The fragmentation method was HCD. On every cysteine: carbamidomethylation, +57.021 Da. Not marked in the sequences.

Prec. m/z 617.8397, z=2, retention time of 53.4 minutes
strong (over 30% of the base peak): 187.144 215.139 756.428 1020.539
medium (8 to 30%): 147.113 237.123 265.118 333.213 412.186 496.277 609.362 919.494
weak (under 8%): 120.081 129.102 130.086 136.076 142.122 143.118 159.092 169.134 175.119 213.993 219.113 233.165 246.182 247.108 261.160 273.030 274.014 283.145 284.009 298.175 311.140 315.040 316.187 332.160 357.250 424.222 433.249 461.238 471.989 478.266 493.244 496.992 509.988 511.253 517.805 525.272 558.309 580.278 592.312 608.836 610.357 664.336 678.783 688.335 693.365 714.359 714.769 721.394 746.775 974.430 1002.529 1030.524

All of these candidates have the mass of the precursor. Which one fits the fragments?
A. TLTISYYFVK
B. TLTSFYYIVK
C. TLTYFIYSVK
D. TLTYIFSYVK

C, that is, TLTYFIYSVK. b and y ions matched: 6 for A, 6 for B, 10 for C and 8 for D.

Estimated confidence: 99%
Peak labels:
* 120.081 = Imm-F
* 129.102 = y1-H2O
* 130.086 = y1-NH3
* 136.076 = Imm-Y
* 147.113 = y1
* 187.144 = a2
* 215.139 = b2
* 233.165 = int(FI-CO)
* 237.123 = int(TY-CO)
* 246.182 = y2
* 247.108 = int(TY-H2O)
* 261.160 = int(FI)
* 265.118 = int(TY)
* 283.145 = int(YF-CO)
* 298.175 = b3-H2O
* 311.140 = int(YF)
* 316.187 = b3
* 333.213 = y3
* 412.186 = int(TYF)
* 424.222 = int(YFI)
* 461.238 = b4-H2O
* 478.266 = y4-H2O
* 496.277 = y4
* 511.253 = int(FIYS)
* 525.272 = int(LTYF)
* 558.309 = y9-H2O²⁺
* 608.836 = p-H2O²⁺
* 609.362 = y5
* 721.394 = b6-H2O
* 756.428 = y6
* 919.494 = y7
* 1002.529 = y8-H2O
* 1020.539 = y8